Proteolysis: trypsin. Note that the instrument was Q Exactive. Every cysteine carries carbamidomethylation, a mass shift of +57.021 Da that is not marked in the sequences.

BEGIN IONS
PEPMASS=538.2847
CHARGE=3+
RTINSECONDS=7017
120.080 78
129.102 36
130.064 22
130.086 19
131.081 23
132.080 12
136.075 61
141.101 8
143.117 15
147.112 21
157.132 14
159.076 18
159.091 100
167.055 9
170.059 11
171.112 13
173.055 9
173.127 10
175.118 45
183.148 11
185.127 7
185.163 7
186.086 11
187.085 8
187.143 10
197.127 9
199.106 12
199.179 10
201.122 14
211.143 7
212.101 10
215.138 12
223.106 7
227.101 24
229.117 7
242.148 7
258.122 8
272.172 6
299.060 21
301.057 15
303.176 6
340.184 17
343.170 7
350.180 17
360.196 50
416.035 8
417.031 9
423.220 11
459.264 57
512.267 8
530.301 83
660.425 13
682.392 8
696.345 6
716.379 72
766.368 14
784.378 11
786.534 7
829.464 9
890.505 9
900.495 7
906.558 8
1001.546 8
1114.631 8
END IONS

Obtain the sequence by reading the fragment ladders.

Precursor m/z = 538.2847, charge = 3+, neutral mass = 1611.832 Da.

Here is the y series, read from the C-terminus and starting from water plus a proton (19.018):
y1 175.118: +156.100 = R
y2 303.176: +128.058 = Q
y3 360.196: +57.020 = G
y4 459.264: +99.068 = V
y5 530.301: +71.037 = A
y6 716.379: +186.078 = W
y7 829.464: +113.085 = L/I
y8 900.495: +71.031 = A
y9 1001.546: +101.051 = T
y10 1114.631: +113.085 = L/I
Last y ion to MH+: 498.21 = a gap, not read here

b ladder from the N-terminus, baseline proton = 1.007:
b2 159.076: +158.069 = a mass that would fit A + S, or G + T
b ion 784.378: +625.302 = a gap, not read here

The complement of y 1114.631 lies 340.14 from b 159.076: a gap, not read here

Putting the steps together: (158.069 Da)(340.14 Da)LTALWAVGQR. This is not a full sequence. Any L could be I.

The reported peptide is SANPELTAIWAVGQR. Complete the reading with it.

The gap of 158.069 is SA, calculated 158.069.
The gap of 340.14 is NPE, calculated 340.138.
The whole peptide comes to 1611.837 Da, against 1611.832 measured.

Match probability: 99%
Assignments: 175.118 = y1, 303.176 = y2, 360.196 = y3, 459.264 = y4, 530.301 = y5, 716.379 = y6, 829.464 = y7, 900.495 = y8, 1001.546 = y9, 1114.631 = y10, 159.076 = b2, 784.378 = b8, 343.170 = y3-NH3, 350.180 = y6-NH3++, 766.368 = b8-H2O, 131.081 = a2, 143.117 = int(AV-CO), 157.132 = int(AI-CO), 171.112 = int(AV), 185.127 = int(AI), 186.086 = int(AN), 187.143 = int(LT-CO), 197.127 = int(LT-H2O), 199.106 = int(PE-CO), 212.101 = int(NP), 215.138 = int(LT), 227.101 = int(PE), 258.122 = int(WA), 340.184 = int(PEL), 512.267 = int(PELTA), 159.091 = Imm-W